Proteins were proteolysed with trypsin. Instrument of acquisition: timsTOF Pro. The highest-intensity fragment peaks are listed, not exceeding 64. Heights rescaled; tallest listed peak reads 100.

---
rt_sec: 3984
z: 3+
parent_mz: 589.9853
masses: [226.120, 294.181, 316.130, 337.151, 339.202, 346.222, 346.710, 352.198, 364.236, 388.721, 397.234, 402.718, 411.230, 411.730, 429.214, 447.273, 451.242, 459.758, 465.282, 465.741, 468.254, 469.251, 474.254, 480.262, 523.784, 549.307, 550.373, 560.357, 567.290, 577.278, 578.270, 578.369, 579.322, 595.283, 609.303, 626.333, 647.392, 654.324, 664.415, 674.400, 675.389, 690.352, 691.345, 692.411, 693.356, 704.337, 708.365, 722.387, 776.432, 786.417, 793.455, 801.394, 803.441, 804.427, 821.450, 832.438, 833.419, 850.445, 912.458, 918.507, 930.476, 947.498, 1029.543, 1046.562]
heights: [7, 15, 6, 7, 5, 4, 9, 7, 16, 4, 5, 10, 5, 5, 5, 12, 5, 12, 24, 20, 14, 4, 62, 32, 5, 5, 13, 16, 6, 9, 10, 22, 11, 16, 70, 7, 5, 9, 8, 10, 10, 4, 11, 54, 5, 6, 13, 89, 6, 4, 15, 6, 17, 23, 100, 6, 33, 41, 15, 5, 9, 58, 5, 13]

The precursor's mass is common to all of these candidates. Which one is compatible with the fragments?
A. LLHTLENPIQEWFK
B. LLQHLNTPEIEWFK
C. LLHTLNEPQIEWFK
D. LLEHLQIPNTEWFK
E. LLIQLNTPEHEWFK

Chosen: C (LLHTLNEPQIEWFK).

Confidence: 99%
Peak identities:
- internal-PQ, 226.12
- y2, 294.18
- internal-EW, 316.13
- internal-PQI, 339.20
- b3-H2O, 346.22
- b6++, 346.71
- internal-LHT, 352.20
- b3, 364.24
- b7-NH3++, 402.72
- b7++, 411.23
- b7++ 13C, 411.73
- internal-IEW, 429.21
- b4-H2O, 447.27
- b8-NH3++, 451.24
- b8++, 459.76
- b4, 465.28
- y7-NH3++, 465.74
- y7++, 474.25
- y3, 480.26
- b9++, 523.78
- a5, 550.37
- b5-H2O, 560.36
- b5, 578.37
- y4, 609.30
- internal-PQIEW, 654.32
- a6, 664.42
- b6-H2O, 674.40
- b6-NH3, 675.39
- b6, 692.41
- y5, 722.39
- a7, 793.46
- internal-PQIEWF, 801.39
- b7-H2O, 803.44
- b7-NH3, 804.43
- b7, 821.45
- y6-H2O, 832.44
- y6-NH3, 833.42
- y6, 850.45
- b8, 918.51
- y7-NH3, 930.48
- y7, 947.50
- b9-NH3, 1029.54
- b9, 1046.56